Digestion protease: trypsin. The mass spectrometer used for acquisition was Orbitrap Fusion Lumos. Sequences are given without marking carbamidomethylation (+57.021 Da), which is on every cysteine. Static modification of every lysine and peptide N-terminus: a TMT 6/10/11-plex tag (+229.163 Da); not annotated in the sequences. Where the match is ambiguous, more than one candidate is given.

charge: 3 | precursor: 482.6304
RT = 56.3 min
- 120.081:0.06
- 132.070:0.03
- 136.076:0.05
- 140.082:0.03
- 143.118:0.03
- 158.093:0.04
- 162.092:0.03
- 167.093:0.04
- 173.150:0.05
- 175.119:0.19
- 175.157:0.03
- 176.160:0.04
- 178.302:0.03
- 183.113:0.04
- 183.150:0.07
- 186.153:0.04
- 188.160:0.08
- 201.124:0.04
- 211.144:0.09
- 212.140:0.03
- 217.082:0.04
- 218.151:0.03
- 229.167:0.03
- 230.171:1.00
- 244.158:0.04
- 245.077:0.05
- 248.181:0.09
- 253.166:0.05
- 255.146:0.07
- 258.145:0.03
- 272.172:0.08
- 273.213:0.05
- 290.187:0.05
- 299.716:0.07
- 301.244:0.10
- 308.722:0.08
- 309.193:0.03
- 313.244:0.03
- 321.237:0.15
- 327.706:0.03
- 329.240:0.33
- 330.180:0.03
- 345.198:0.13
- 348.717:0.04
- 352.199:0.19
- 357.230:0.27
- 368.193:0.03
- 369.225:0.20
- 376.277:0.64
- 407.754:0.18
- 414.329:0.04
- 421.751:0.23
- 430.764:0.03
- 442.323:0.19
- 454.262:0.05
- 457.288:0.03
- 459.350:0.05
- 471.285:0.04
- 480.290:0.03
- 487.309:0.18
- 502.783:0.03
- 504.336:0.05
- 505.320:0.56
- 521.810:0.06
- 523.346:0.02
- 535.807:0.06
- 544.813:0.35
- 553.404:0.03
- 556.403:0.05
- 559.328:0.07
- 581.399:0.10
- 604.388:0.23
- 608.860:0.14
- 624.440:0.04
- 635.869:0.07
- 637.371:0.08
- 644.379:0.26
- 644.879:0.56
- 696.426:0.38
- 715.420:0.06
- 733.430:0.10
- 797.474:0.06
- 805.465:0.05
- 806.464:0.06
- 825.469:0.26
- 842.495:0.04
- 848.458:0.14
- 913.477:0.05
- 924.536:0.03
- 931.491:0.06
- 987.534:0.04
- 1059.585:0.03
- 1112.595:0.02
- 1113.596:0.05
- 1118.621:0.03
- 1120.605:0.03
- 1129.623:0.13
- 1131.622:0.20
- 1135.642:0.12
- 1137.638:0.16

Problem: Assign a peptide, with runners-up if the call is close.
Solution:
1) VIRDEVEK: 99%

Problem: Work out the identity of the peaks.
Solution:
376.277 → y1
505.320 → y2
253.166 → y2 2+
604.388 → y3
733.430 → y4
848.458 → y5
502.783 → y6 2+
559.328 → y7 2+
329.240 → b1
442.323 → b2
299.716 → b3 2+
357.230 → b4 2+
842.495 → b5
421.751 → b5 2+
471.285 → b6 2+
535.807 → b7 2+
487.309 → y2-H2O
244.158 → y2-H2O 2+
715.420 → y4-H2O
987.534 → y6-NH3
581.399 → b3-NH3
696.426 → b4-NH3
348.717 → b4-NH3 2+
825.469 → b5-NH3
924.536 → b6-NH3
301.244 → a1
414.329 → a2
230.171 → cleaved tag

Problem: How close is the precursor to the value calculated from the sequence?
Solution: Error in ppm: +2.7 (calculated m/z 482.6291).

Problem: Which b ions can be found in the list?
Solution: b1, b2, b3, b4, b5, b6 and b7.